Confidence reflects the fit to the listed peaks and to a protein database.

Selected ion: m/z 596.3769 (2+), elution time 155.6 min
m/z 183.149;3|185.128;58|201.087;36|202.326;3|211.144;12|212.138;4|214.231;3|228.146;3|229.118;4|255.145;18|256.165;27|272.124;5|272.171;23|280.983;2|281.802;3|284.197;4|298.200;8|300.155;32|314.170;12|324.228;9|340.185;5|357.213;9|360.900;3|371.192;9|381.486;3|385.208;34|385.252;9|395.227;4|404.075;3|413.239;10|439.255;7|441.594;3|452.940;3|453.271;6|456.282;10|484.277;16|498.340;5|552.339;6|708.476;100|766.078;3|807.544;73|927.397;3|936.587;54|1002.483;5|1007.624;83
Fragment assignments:
272.171	y2 +PR
385.252	y3 +I
498.340	y4 +L
298.200	y5^2 +P
708.476	y6 +L
807.544	y7 +V
936.587	y8 +E
1007.624	y9 +A
185.128	b2 +AL
256.165	b3 +A
385.208	b4 +E
484.277	b5 +V
255.145	y2-17
552.339	y10-17^2
357.213	a4
456.282	a5
183.149	int. LP-28
201.087	int. AE
211.144	int. LP
229.118	int. EV
300.155	int. AEV
314.170	int. LAE
324.228	int. LPL
413.239	int. LAEV
439.255	int. EVLP
Putative peptide: ALAEVLPLIPR (confident)
Formula: C56H98N14O14
Matched intensity: 90%
Cleavages seen: 8 of 10
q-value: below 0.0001
Protein: Magnesium-chelatase 38 kDa subunit (bchI, Q93SW1)

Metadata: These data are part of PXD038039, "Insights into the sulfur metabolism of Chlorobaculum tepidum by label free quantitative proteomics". The specimen is from Chlorobaculum tepidum TLS. Experimental condition: material: whole cell lysate; time: 40 hours post incubation. The digesting enzyme was trypsin. Fragmentation technique: HCD.